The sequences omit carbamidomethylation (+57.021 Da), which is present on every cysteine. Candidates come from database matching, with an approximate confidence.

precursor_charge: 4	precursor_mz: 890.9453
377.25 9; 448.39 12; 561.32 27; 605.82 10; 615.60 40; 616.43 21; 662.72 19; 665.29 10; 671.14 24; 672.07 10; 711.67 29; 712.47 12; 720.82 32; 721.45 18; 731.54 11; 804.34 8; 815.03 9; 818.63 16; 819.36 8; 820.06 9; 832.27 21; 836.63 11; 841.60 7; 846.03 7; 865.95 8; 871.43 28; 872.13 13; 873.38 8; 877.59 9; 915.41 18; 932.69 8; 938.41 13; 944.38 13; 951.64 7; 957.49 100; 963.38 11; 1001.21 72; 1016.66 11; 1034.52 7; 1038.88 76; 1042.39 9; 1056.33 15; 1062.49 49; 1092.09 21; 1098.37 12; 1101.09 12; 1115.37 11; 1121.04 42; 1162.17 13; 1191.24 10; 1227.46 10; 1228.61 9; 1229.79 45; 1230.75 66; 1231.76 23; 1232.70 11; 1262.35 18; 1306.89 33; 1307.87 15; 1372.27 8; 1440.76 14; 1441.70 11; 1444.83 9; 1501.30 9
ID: VTSPLIEASSIEKVFEVDDHIACAMSGLIADSR
Posterior probability: 90%
Not ruled out: n/a
Formula: C153H250N40O53S2
Intensity explained: 38%
Backbone bonds with an ion: 12 of 32
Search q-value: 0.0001
Neutral mass: 3559.752 Da
Order taken from the database: V1-T2, P4-E12, K13-E16, V17-A22, C23-A24, D31-R33
Peak assignments:
- y3, 377.25
- y4, 448.39
- y5, 561.32
- y7, 731.54
- y8, 818.63
- y30 3+, 1092.09
- y31 3+, 1121.04
- b12, 1227.46
- b16 2+, 865.95
- b22 2+, 1191.24
- b24 2+, 1306.89
- b25 2+, 1372.27
- b26 3+, 944.38
- b27 3+, 963.38
- b28 3+, 1001.21
- b29 3+, 1038.88
- b30 3+, 1062.49
- b23-H2O 2+, 1262.35
- b17 2+ or b25 3+, 915.41
- b12 iso1, 1228.61

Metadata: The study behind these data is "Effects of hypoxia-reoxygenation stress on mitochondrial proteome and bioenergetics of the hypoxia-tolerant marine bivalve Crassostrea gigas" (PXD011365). The biological source of the sample is Magallana gigas. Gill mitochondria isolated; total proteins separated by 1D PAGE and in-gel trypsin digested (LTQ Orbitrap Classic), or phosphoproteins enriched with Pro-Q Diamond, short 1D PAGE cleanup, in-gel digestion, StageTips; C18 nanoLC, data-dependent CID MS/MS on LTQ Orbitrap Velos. Sample conditions: material: gill mitochondria; extract: phosphoprotein-enriched mitochondrial proteins. Digest: trypsin. The fragment scans are low resolution (about ±0.5 m/z).